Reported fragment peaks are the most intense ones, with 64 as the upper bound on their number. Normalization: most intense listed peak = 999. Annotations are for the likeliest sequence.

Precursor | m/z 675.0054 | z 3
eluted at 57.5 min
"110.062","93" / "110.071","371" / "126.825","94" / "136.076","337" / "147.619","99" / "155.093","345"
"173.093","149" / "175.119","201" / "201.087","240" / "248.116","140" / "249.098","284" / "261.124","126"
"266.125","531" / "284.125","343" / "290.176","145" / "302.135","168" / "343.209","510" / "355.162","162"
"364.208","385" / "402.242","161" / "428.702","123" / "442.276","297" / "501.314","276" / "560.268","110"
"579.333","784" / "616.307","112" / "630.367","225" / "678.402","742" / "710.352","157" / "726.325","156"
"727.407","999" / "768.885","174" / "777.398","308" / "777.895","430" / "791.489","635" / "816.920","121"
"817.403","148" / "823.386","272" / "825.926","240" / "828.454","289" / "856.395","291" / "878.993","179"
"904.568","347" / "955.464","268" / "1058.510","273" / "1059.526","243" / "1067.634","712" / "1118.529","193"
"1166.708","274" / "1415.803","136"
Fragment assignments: 175.119 = y1, 402.242 = y3, 501.314 = y4, 630.367 = y5, 727.407 = y6, 364.208 = y6(2+), 828.454 = y7, 1058.510 = y9, 777.398 = y14(2+), 825.926 = y15(2+), 201.087 = b2, 302.135 = b3, 768.885 = y14-17(2+), 816.920 = y15-18(2+), 817.403 = y15-17(2+), 284.125 = b3-18, 355.162 = b4-18, 173.093 = a2, 777.895 = y14(2+) 13C
Match: AETAPPPTSIDDTPEVLNR
Match probability: 0.99
Calculated mass: 2021.9906 Da
Precursor mass error: +1.9 ppm
Share of listed intensity explained: 37%
Backbone bonds with an ion: 11 of 18
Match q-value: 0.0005
Observed mass: 2021.994 Da
Likely interfering peptide: HQPYTTQVYLIVHVPAR [z=3] - 266.125 = b2, 343.209 = y3, 442.276 = y4, 579.333 = y5, 678.402 = y6, 791.489 = y7, 856.395 = b7, 904.568 = y8, 955.464 = b8, 1067.634 = y9, 1118.529 = b9, 1166.708 = y10

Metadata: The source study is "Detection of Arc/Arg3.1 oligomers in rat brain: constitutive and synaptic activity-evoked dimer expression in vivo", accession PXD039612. Origin (species): Rattus norvegicus. Proteolysis: trypsin. Fragmentation by HCD; spectra measured on Orbitrap Exploris 480.